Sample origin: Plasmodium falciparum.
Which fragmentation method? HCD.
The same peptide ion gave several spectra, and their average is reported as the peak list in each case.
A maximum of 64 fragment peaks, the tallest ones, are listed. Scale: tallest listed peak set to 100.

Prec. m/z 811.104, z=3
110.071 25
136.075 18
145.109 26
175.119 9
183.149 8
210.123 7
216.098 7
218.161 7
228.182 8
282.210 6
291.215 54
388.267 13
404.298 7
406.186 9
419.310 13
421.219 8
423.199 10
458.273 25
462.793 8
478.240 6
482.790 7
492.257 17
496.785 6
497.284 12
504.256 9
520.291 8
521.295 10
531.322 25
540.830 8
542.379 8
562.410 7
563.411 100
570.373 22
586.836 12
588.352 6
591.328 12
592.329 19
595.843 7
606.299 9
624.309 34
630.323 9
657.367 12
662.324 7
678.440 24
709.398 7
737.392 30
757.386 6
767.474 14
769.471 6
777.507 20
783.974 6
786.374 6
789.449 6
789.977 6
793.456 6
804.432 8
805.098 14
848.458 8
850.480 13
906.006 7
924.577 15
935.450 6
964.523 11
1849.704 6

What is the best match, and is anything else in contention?
(+144.10)-TYTNLLNYNEHFVDK(+144.10)K(+144.10)
Match confidence: very strong, 99%

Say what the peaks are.
563.411 -> y2, 291.215 -> y1, 624.309 -> b4, 737.392 -> b5, 145.109 -> intact tag, 110.071 -> Imm-H, 531.322 -> y6^2+, 678.440 -> y3, 777.507 -> y4, 136.075 -> Imm-Y, 492.257 -> b3-H2O, 924.577 -> y5, 805.098 -> precursor-H2O^3+, 850.480 -> b6, 586.836 -> y7-H2O^2+, 964.523 -> b7, 606.299 -> b4-H2O, 462.793 -> y5^2+, 709.398 -> a5, 595.843 -> y7^2+, 216.098 -> internal-TN, 218.161 -> a1, 282.210 -> y2^2+

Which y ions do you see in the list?
y1, y2, y3, y4, y5, y6 and y7.

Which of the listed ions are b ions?
b4, b5, b6 and b7.

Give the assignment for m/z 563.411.
m/z 563.411 corresponds to y2, i.e. the last 2 residues (KK), charge 1+.